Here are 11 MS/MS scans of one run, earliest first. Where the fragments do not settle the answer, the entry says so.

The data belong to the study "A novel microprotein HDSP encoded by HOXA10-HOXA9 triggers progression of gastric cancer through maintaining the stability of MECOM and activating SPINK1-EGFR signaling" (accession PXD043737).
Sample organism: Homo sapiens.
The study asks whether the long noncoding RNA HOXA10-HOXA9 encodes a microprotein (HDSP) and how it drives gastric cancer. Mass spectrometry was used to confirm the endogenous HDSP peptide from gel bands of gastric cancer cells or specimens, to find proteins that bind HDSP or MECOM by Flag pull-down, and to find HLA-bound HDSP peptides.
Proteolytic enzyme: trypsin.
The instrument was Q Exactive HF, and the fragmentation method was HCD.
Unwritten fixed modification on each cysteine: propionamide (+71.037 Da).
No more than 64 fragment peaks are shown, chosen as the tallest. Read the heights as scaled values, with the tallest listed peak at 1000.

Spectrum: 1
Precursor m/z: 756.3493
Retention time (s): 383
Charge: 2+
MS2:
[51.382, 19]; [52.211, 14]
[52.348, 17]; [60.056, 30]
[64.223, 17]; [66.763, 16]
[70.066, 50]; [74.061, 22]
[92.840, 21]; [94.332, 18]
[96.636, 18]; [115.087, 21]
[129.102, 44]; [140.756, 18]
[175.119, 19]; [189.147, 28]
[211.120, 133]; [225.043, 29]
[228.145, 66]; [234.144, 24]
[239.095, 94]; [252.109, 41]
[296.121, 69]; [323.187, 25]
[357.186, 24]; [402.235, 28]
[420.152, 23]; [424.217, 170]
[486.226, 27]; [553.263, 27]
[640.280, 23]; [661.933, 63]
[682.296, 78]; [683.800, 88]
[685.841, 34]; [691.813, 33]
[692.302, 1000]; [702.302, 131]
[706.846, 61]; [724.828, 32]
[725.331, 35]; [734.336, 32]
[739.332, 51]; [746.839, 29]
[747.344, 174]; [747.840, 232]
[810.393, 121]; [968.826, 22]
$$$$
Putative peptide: AREETDKEEPASK, carrying a sodium ion in place of a proton (+21.982 Da) at an undetermined site, probability 0.90
Assignments: {"imm. P": 70.066, "imm. T": 74.061, "y1-H2O": 129.102, "b2-NH3": 211.120, "b2": 228.145, "y2": 234.144, "b3": 357.186, "y4": 402.235, "b4": 486.226, "y5": 553.263, "y6": 682.296, "b6": 702.302, "p-H2O²⁺": 747.344, "p-NH3²⁺": 747.840, "y7": 810.393}

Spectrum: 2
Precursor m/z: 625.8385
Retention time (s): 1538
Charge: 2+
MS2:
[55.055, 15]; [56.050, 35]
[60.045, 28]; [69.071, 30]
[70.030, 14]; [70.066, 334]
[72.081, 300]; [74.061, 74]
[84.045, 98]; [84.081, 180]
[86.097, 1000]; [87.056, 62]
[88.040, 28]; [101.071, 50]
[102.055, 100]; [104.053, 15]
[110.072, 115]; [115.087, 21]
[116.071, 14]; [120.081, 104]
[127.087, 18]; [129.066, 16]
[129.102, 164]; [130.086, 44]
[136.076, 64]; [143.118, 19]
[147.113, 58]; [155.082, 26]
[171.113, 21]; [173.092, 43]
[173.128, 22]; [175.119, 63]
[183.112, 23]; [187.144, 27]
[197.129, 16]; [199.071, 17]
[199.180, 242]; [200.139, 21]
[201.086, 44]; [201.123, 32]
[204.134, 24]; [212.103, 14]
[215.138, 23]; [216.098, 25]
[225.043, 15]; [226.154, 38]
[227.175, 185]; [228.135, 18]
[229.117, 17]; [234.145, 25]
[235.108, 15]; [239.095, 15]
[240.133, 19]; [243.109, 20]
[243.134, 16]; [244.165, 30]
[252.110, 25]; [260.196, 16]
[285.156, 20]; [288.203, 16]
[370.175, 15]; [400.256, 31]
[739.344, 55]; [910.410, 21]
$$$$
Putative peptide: ILIGNPGCTYK isolated at M+1, probability 0.40
Assignments: {"imm. P": 70.066, "imm. T": 74.061, "imm. K-NH3": 84.081, "imm. L/I": 86.097, "imm. N": 87.056, "int. PG-CO": 127.087, "y1-H2O": 129.102, "y1-NH3": 130.086, "imm. Y": 136.076, "int. IG-CO": 143.118, "y1": 147.113, "int. PG": 155.082, "int. IG": 171.113, "a2": 199.180, "int. NP": 212.103, "b2": 227.175, "int. IGN": 285.156, "y6²⁺": 370.175, "y6": 739.344, "y8": 910.410}

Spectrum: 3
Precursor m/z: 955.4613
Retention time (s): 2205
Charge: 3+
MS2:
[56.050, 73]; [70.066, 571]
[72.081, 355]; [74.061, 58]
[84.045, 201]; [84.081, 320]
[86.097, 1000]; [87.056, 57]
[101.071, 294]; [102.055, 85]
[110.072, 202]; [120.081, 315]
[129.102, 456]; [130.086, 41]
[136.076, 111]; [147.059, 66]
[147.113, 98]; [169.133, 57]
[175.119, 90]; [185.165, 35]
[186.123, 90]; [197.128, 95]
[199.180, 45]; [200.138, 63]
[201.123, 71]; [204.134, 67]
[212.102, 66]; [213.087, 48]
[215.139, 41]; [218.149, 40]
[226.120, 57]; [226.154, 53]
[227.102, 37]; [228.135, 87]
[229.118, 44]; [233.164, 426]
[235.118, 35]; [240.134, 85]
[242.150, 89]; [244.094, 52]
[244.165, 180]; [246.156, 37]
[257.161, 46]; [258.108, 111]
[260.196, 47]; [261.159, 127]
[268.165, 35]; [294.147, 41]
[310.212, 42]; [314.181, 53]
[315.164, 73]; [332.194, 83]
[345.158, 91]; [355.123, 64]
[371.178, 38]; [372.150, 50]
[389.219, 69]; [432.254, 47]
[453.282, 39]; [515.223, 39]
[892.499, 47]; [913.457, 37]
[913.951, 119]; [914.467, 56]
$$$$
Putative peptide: unknown

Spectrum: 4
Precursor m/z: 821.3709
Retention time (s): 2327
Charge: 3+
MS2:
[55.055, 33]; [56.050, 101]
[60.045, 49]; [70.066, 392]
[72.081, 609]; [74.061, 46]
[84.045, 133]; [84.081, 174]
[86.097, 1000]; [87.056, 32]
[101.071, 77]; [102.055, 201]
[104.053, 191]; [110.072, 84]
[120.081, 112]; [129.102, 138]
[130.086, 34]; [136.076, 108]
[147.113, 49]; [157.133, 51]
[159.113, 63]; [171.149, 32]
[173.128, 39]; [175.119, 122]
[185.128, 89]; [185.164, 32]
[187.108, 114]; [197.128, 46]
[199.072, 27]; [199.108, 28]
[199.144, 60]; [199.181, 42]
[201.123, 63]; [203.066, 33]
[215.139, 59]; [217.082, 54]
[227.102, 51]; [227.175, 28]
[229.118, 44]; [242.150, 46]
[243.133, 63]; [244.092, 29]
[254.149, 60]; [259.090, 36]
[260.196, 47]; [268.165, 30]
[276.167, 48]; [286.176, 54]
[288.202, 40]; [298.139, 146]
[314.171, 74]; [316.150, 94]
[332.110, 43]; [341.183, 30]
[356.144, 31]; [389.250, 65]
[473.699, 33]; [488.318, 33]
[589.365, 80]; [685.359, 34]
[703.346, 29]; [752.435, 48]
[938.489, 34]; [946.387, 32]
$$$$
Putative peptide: IRCEEEDVEMSEDAYTVLTR isolated at M+3, probability 0.90
Assignments: {"imm. S": 60.045, "imm. V": 72.081, "imm. T": 74.061, "imm. E-H2O": 84.045, "imm. L/I": 86.097, "imm. E": 102.055, "imm. M": 104.053, "imm. Y": 136.076, "int. TV-CO": 173.128, "y1": 175.119, "int. LT-H2O": 197.128, "int. SE-H2O": 199.072, "int. TV": 201.123, "int. LT": 215.139, "int. SE": 217.082, "int. VE": 229.118, "int. EE": 259.090, "y2": 276.167, "int. SED": 332.110, "y3": 389.250, "b7²⁺": 473.699, "y4": 488.318, "y5": 589.365, "y6": 752.435, "y8": 938.489, "b7": 946.387}

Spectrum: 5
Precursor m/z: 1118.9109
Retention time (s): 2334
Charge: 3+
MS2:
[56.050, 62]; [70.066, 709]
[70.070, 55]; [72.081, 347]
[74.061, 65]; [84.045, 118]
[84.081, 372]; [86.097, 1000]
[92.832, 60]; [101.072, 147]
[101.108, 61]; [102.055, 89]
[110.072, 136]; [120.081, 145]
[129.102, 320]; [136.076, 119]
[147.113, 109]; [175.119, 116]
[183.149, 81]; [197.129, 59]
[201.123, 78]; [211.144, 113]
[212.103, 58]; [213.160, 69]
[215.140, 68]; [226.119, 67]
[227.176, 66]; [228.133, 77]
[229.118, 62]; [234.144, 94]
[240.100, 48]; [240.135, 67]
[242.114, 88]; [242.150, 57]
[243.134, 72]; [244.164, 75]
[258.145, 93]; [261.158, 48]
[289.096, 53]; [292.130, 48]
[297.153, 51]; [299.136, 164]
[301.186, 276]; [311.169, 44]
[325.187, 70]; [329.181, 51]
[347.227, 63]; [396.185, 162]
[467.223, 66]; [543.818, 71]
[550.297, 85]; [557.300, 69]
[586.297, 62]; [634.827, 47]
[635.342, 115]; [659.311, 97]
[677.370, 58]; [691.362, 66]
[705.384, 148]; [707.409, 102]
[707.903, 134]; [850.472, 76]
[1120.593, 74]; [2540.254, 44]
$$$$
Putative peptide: RKELEQVCNPIISGLYQGAGGPGPGGFGAQGPK isolated at M+1, probability 0.55
Assignments: {"imm. P": 70.066, "imm. V": 72.081, "y1²⁺": 74.061, "imm. E-H2O": 84.045, "imm. K-NH3": 84.081, "imm. L/I": 86.097, "imm. Q": 101.072, "imm. K": 101.108, "imm. E": 102.055, "imm. F": 120.081, "y1-H2O": 129.102, "imm. Y": 136.076, "y1": 147.113, "int. GGP": 212.103, "int. ISG-H2O": 240.135, "y2": 244.164, "int. ISG": 258.145, "y3": 301.186, "int. NPI": 325.187, "y6": 557.300, "b9²⁺": 586.297, "b10²⁺": 634.827, "b11²⁺": 691.362}

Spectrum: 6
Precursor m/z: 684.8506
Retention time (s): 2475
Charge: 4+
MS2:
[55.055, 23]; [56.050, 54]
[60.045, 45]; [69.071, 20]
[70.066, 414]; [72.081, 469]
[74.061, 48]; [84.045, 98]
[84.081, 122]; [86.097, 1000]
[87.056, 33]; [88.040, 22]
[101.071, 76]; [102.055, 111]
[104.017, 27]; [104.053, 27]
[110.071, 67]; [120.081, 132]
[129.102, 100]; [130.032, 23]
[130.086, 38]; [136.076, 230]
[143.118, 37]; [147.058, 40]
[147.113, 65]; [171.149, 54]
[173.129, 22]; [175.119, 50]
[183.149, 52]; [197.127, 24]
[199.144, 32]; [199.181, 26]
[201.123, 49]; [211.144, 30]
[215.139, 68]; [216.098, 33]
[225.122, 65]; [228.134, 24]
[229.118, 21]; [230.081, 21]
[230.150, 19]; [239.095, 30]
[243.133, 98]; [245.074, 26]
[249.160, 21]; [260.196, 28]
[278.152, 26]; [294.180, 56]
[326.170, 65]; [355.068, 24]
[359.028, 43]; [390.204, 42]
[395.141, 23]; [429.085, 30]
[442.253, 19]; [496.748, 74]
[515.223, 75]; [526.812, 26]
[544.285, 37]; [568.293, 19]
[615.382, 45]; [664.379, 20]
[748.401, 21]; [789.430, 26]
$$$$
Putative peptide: KHGLEVIYM[+15.9949]IEPIDEYCVQQLK isolated at M+1, probability 0.30
Assignments: {"imm. P": 70.066, "imm. V": 72.081, "y1²⁺": 74.061, "imm. E-H2O": 84.045, "imm. K-NH3": 84.081, "imm. L/I": 86.097, "imm. D": 88.040, "imm. Q": 101.071, "imm. E": 102.055, "imm. M": 104.053, "imm. H": 110.071, "y1-H2O": 129.102, "y1-NH3": 130.086, "imm. Y": 136.076, "y1": 147.113, "int. PI-CO": 183.149, "int. EV-CO": 201.123, "int. PI": 211.144, "int. LE-CO": 215.139, "int. LE-H2O": 225.122, "int. VQ": 228.134, "int. EV": 229.118, "int. LE": 243.133, "y2": 260.196, "int. PID": 326.170, "b9²⁺": 544.285, "y5": 615.382, "b6": 664.379, "y6": 789.430}

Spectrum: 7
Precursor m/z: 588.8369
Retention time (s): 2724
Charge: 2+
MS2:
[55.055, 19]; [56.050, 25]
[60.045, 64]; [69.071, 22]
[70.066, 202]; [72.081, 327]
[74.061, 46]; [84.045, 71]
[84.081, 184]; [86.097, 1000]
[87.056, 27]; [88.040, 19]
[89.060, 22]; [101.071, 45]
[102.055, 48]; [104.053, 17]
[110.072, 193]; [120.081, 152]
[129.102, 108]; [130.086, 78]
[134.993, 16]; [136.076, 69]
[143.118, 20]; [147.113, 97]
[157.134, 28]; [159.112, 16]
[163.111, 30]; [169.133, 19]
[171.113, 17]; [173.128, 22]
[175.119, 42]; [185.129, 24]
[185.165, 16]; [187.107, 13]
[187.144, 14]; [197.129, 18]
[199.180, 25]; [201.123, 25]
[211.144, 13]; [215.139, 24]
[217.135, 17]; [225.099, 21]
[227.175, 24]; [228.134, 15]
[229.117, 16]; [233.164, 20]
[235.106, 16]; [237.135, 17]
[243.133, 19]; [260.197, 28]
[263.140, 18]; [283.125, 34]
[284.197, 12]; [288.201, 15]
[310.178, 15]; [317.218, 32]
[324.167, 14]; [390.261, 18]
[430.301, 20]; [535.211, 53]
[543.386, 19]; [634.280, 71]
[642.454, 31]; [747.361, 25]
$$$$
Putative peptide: NEYQVLLGIK, probability 0.80
Assignments: {"imm. V": 72.081, "imm. E-H2O": 84.045, "imm. K-NH3": 84.081, "imm. L/I": 86.097, "a1": 87.056, "imm. Q": 101.071, "imm. E": 102.055, "y1-H2O": 129.102, "y1-NH3": 130.086, "imm. Y": 136.076, "int. LG-CO": 143.118, "y1": 147.113, "int. LG": 171.113, "int. LL-CO": 199.180, "int. LL": 227.175, "int. QV": 228.134, "y2": 260.197, "int. LLG": 284.197, "y3": 317.218, "y4": 430.301, "b4": 535.211, "y5": 543.386, "b5": 634.280, "y6": 642.454, "b6": 747.361}

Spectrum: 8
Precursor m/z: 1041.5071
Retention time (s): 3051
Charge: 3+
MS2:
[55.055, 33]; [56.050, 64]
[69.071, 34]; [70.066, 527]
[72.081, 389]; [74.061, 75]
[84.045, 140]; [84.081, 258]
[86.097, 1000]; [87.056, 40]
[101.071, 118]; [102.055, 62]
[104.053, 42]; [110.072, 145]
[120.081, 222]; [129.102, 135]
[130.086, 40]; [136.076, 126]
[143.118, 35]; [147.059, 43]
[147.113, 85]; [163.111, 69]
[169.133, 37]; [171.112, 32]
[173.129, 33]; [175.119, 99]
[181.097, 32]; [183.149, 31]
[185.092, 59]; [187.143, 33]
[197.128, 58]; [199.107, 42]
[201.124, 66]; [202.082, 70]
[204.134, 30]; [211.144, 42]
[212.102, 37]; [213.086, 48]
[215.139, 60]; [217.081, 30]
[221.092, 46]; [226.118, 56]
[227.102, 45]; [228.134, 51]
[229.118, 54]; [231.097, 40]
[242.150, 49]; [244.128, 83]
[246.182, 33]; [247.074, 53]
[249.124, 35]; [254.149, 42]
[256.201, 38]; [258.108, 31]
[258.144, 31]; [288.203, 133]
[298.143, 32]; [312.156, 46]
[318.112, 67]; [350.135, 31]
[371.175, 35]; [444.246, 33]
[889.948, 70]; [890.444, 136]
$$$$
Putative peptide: no confident match

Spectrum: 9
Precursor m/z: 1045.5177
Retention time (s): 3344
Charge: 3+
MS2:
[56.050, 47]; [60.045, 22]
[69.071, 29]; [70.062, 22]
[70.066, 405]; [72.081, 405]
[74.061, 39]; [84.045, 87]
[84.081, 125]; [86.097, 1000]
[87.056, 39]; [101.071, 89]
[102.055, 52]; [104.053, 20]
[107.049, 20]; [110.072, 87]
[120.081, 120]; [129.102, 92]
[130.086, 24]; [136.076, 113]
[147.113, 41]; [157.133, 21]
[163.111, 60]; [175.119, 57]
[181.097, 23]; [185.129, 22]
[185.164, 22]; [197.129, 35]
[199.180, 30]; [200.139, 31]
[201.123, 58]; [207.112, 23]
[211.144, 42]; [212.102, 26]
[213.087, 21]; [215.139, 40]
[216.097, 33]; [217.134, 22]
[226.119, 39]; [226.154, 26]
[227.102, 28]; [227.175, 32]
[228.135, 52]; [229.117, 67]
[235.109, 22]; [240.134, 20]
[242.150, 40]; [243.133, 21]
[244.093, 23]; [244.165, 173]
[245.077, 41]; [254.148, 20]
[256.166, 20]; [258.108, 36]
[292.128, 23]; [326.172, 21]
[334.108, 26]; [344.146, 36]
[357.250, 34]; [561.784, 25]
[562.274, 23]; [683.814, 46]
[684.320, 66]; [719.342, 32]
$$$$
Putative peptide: no reliable match

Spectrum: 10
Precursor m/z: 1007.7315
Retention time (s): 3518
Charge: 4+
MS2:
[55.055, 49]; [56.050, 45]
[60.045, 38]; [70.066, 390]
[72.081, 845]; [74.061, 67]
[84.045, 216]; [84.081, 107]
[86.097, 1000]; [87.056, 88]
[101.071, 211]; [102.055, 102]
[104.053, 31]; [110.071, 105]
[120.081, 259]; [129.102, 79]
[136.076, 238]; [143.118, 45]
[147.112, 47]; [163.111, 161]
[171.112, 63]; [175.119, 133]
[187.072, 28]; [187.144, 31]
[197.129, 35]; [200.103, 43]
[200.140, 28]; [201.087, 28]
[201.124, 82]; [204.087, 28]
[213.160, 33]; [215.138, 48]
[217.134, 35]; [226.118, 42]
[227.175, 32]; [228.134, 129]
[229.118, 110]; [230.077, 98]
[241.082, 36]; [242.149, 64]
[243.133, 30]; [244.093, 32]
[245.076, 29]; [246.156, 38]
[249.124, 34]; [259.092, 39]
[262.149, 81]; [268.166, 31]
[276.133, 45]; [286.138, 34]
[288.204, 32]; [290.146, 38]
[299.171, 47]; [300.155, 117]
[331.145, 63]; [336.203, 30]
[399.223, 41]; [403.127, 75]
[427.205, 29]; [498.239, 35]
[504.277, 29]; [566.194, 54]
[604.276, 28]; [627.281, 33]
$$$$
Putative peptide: LGEVSVESENYVQAVEEFQSCLNLQEQYLEAHDR isolated at M+1, probability 0.45 or LGEVSVESENYVQAVEEFQSCLN[+0.9840]LQEQYLEAHDR, probability 0.05
Deamidation and a 13C precursor both add about 1 Da.
Assignments under the best match: {"imm. S": 60.045, "imm. V": 72.081, "imm. E-H2O": 84.045, "imm. L/I": 86.097, "imm. N": 87.056, "imm. Q": 101.071, "imm. E": 102.055, "imm. H": 110.071, "imm. F": 120.081, "imm. Y": 136.076, "a2": 143.118, "b2": 171.112, "y1": 175.119, "int. GE": 187.072, "int. QA": 200.103, "int. VQ-CO": 200.140, "int. EA": 201.087, "int. EV-CO": 201.124, "int. LE-CO": 215.138, "int. VQ": 228.134, "int. EV": 229.118, "int. EE-H2O": 241.082, "int. LQ": 242.149, "int. LE": 243.133, "int. EN": 244.093, "int. EE": 259.092, "int. FQ": 276.133, "int. GEV": 286.138, "y2": 290.146, "int. VQA": 299.171, "b3": 300.155, "b4": 399.223, "y3": 427.205, "y4": 498.239, "y5": 627.281}

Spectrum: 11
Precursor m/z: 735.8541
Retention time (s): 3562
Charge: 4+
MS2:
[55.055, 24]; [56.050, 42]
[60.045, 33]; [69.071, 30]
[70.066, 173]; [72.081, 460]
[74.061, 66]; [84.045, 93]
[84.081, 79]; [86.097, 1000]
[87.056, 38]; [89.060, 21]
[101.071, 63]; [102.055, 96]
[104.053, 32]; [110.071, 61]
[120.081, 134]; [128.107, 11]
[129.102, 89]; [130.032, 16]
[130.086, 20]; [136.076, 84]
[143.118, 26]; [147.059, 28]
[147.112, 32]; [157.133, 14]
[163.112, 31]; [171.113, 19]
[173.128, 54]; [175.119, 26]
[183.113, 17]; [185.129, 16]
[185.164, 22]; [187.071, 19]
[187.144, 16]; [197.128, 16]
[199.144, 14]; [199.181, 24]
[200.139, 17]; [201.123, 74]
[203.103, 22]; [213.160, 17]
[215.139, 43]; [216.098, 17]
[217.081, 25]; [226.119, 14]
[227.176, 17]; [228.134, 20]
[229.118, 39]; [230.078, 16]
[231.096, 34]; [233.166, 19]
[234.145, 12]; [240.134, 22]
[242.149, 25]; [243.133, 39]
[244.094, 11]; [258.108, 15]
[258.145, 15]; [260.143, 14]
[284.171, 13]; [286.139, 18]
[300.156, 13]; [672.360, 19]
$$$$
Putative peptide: not identified